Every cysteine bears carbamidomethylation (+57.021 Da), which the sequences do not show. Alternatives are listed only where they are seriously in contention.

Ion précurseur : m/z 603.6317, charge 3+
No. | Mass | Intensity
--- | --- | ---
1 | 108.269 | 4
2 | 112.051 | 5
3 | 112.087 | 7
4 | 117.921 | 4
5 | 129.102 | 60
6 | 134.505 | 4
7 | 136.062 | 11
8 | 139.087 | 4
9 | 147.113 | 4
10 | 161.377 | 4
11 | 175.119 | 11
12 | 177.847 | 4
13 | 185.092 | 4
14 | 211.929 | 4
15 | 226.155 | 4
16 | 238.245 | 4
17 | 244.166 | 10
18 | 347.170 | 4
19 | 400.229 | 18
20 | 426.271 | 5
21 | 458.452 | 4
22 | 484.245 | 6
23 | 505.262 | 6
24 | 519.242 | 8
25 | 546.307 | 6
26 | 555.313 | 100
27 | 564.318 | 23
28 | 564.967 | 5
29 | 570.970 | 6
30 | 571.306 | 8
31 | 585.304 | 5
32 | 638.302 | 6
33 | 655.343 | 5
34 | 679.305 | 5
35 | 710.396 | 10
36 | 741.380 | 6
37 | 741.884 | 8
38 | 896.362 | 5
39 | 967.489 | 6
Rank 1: unassigned
Neutral mass: 1807.873 Da

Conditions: Organism(s): Homo sapiens. The study examines the signalling pathways downstream of the mammalian 3' end processing factor CFIm. Human cell lines with siRNA knockdown or stable overexpression of CFIm25 (NUDT21) or CFIm68 (CPSF6) were profiled by multi-omics, including TMT-labelled proteome and phosphoproteome analysis. These runs are phosphopeptide-enriched TMT pools that each combine several conditions. Sample conditions: material: cultured cells (cell line). Acquisition was done on Q Exactive HF.